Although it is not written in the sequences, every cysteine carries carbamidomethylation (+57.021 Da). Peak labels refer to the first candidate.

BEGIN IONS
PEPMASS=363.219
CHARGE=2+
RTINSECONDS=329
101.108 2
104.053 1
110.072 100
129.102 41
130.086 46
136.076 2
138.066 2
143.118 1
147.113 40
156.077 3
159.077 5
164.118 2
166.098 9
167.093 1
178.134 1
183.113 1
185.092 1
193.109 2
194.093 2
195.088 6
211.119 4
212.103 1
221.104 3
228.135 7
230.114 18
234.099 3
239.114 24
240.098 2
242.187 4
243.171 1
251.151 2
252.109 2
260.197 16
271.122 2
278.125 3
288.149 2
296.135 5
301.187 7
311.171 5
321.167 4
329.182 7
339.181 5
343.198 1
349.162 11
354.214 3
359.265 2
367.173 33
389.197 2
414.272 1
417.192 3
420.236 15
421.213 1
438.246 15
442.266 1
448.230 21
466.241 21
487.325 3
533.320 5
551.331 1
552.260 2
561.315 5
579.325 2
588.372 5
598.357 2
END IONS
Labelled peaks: y1 147.113, y2 260.197, y3 359.265, y5 487.325, y6 588.372, b2 239.114, b3 296.135, b4 367.173, b5 466.241, b6 579.325, y1-H2O 129.102, y1-NH3 130.086, y2-H2O 242.187, y2-NH3 243.171, b2-H2O 221.104, b3-H2O 278.125, b4-H2O 349.162, b5-H2O 448.230, b6-H2O 561.315, a2 211.119, a4 339.181, a5 438.246, a6 551.331, parent-H2O(2+) 354.214, TG internal 159.077, TGA-H2O internal 212.103, GAV internal 228.135, TGA internal 230.114, TGAV internal 329.182, immonium K 101.108, immonium H 110.072
Top candidate: HTGAVLK (99%)
Mods: none
Chemical formula: C32H56N10O9
Matched intensity: 82%
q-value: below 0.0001
Observed mass: 724.423 Da
Residues the ladder does not order: none

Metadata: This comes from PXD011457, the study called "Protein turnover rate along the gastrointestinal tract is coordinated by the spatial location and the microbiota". In terms of species, the sample is from Mus musculus. The peptides result from digestion with trypsin. The data were collected using HCD fragmentation.